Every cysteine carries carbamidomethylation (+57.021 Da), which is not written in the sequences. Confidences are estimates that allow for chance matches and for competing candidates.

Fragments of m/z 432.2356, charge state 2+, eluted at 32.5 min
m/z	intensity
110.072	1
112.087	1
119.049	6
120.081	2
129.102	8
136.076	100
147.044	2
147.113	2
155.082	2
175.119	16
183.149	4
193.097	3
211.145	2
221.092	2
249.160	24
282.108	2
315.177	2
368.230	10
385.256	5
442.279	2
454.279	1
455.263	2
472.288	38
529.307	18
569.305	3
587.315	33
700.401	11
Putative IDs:
1. (ac)-VSYSPLR (0.95)
Modifications: acetylation on the N-terminus | Molecular formula: C39H62N10O12 | Calculated mass: 862.4549 Da | Precursor error: +2.1 ppm | Share of listed intensity explained: 59% | Bond coverage: 3 of 6
Annotation: y1 175.12 | y3 385.26 | y4 472.29 | y3-NH3 368.23 | y4-H2O 454.28 | y4-NH3 455.26 | int. PL-CO 183.15 | int. PL 211.15 | imm R-NH3 112.09 | imm Y 136.08

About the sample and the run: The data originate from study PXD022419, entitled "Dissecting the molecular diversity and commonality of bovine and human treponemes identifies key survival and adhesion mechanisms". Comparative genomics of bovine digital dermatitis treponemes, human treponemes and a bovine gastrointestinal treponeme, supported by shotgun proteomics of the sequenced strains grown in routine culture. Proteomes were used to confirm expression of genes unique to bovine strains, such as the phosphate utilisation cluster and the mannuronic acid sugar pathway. Sample details: organism: Treponema pedis; material: cell pellet. The proteins had been digested by trypsin. Instrument of acquisition: Q Exactive.